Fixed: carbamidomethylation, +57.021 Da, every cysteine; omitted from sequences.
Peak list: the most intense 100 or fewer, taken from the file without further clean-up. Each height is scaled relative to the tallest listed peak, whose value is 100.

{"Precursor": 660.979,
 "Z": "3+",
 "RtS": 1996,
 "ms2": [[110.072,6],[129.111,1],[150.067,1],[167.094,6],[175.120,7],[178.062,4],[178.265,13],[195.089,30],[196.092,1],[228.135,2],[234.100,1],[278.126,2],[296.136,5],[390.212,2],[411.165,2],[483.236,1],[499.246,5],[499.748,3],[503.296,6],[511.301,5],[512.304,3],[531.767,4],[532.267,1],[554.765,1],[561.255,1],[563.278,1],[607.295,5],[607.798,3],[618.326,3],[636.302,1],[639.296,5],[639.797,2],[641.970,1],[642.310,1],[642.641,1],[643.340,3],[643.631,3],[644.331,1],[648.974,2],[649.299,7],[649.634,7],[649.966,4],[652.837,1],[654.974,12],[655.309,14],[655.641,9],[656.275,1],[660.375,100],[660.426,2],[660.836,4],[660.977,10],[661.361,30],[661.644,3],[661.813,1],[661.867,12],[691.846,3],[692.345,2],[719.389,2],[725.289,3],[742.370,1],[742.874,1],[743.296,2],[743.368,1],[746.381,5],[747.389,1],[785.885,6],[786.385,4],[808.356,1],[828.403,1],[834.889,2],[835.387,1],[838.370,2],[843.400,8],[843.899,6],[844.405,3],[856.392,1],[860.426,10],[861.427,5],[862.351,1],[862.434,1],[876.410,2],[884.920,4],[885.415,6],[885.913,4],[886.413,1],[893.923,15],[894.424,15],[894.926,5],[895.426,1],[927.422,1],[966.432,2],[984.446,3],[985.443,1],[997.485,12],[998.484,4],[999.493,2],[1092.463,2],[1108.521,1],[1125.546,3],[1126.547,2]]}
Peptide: GHTDSTGSLQHNQDLSQR 0.99
Calculated monoisotopic mass: 1979.9045 Da
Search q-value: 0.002
Cleavage: one end was not made by the enzyme
Explained peaks: b2 at 195.089, y16^2+i at 894.424, y16^2 at 893.923, prec-H2O^3+i at 655.309, y8 at 997.485, prec-H2O^3 at 654.974, y7 at 860.426, prec^3 at 660.977, prec-H2O^3+2i at 655.641, y15^2 at 843.400, y1 at 175.120, imm(H) at 110.072, y16-NH3^2 at 885.415, y15^2+i at 843.899, y4 at 503.296, y14^2 at 785.885, a2 at 167.094, b3 at 296.136, y16^2+2i at 894.926, y8^2 at 499.246, y6 at 746.381, y7+i at 861.427, y8+i at 998.484, y16-NH3^2+i at 885.913, y16-H2O^2 at 884.920, y14^2+i at 786.385, b10 at 984.446, y5 at 618.326, y8^2+i at 499.748, y15^2+2i at 844.405, b8-H2O at 725.289, y9 at 1125.546, y12^2 at 691.846, y15-NH3^2 at 834.889, y3 at 390.212, b10-H2O at 966.432, y8+2i at 999.493, b3-H2O at 278.126, b8 at 743.296, b9-H2O at 838.370, y9+i at 1126.547, b4 at 411.165, y12^2+i at 692.345, y17^3 at 641.970, b2+i at 196.092, b10+i at 985.443, y13^2+i at 742.874, y13^2 at 742.370, y17^3+i at 642.310, y9-NH3^2 at 554.765, y6+i at 747.389, y9-NH3 at 1108.521, y16^2+3i at 895.426, y16-NH3^2+2i at 886.413, y9^2 at 563.278, y17^3+2i at 642.641, y15-NH3^2+i at 835.387, y7+2i at 862.434, b11^2 at 561.255

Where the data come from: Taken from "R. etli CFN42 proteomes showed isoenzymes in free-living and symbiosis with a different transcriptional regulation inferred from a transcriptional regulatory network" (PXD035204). Sampled organism(s): Rhizobium etli CFN 42. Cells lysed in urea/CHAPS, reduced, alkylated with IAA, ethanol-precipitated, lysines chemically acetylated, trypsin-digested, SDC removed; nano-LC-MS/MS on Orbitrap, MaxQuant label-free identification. Conditions of this sample: strain: CFN42; material: bacteroids from root nodules; setting: symbiosis with Phaseolus vulgaris; time: 18 days post-inoculation. The enzyme used for digestion was trypsin. Spectra were acquired by HCD fragmentation; the instrument was LTQ.